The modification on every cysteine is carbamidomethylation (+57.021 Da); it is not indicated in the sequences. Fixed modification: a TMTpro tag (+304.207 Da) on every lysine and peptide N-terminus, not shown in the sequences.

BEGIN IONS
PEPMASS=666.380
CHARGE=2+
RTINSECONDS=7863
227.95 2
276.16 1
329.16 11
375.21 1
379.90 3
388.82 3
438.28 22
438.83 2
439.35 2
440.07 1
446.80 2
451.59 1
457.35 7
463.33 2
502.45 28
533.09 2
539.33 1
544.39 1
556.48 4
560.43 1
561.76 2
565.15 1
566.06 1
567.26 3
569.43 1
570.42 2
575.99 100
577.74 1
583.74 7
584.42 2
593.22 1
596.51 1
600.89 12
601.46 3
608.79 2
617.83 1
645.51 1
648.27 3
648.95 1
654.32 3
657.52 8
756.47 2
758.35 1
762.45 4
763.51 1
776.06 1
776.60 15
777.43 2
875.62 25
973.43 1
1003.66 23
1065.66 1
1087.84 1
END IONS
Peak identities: y2 329.16, y3 457.35, y4 556.48, b3 or b8++ 575.99, p-H2O++ 657.52, b5 776.60, b5 isotope 777.43, b6 875.62, b7 1003.66
Rank 1: SLASIVQFY
Reliability: 98%
Elemental formula: C57[13C]7H99N11[15N]2O17; Matched intensity: 59%; Backbone bonds with an ion: 3 of 8; Source protein: Metastasis-associated protein MTA2 (Mta2, Q9R190); Position in protein: 299-307; Observed mass: 1330.745 Da; Order not shown by the fragments: S1-I5, F8-Y9

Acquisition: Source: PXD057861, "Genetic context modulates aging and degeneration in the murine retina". This one is from Mus musculus. The sample: material: retina; mixed conditions: nine mouse strains at 4, 12 and 18 months, both sexes, plus pooled carrier channel. The peptides result from digestion with trypsin. The spectra come from Orbitrap Eclipse, and fragmentation was by CID. MS2 resolution: low (0.5 m/z tolerance).